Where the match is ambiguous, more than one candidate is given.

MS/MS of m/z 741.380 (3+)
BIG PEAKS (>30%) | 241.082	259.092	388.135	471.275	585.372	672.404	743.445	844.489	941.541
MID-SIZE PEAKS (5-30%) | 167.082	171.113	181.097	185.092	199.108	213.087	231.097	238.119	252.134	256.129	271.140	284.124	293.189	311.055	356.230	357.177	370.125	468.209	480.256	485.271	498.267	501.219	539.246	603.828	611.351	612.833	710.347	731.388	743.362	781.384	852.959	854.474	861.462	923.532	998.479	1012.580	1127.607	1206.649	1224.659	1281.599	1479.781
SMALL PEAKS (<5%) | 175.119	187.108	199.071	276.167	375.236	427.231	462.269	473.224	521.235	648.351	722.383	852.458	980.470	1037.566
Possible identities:
#1 [+42.0106]-SEEIK[+114.0429]PSAPDAPTASPIVTR - 99%
Mods: acetylation on the N-terminus and a diglycine remnant of ubiquitin on K5; Backbone bonds with an ion: 16 of 19; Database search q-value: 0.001; Source protein: SGTA homodimerisation domain-containing protein (sgt-1, Q21746); Position in protein: 2-21; Organism: Caenorhabditis elegans; Precursor neutral mass: 2221.118 Da; Residues the ladder does not order: S1-E2, P6-S7, P16-I17
Fragment assignments: 941.541 y9 | 388.135 b3 | 585.372 y5 | 471.275 y9²⁺ | 259.092 b2 | 241.082 b2-H2O | 672.404 y6 | 743.445 y7 | 844.489 y8 | 498.267 int(K[+114.0429]PSA) | 1224.659 y12 | 213.087 int(PD) | 284.124 int(APD) | 861.462 y16²⁺ | 501.219 b4 | 1012.580 y10 | 923.532 y9-H2O | 612.833 y12²⁺ | 468.209 int(PSAPD) | 539.246 int(PSAPDA) | 238.119 int(PSA-H2O) | 743.362 b5 | 256.129 int(PSA) | 1479.781 y15 | 998.479 b8 | 231.097 a2 | 1127.607 y11 | 171.113 int(PT-CO) | 199.108 int(PT) | 1281.599 b11 | 731.388 y15-H2O²⁺ | 356.230 int(IK[+114.0429]) | 603.828 y12-H2O²⁺ | 485.271 int(EIK[+114.0429]) | 852.959 y16-H2O²⁺ M+1 | 185.092 int(PS) | 293.189 y5²⁺ | 1206.649 y12-H2O | 357.177 int(PTAS) | 370.125 b3-H2O | 167.082 int(PS-H2O) | 181.097 int(PT-H2O) | 462.269 y9-H2O²⁺ | 175.119 y1 | 648.351 y13²⁺ | 852.458 y16-H2O²⁺ | 427.231 int(K[+114.0429]PS) | 473.224 a4 | 276.167 y2 | 980.470 b8-H2O | 375.236 y3

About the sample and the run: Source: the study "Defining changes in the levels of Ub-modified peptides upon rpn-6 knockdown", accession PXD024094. The origin of the sample is Caenorhabditis elegans. Experimental condition: material: whole worms; genotype: wild type; time: day 5 of adulthood; extract: diGly (K-ε-GG) peptide enrichment; treatment: vector RNAi (control). The digestion used trypsin. The spectra come from Q Exactive HF, and fragmentation was by HCD.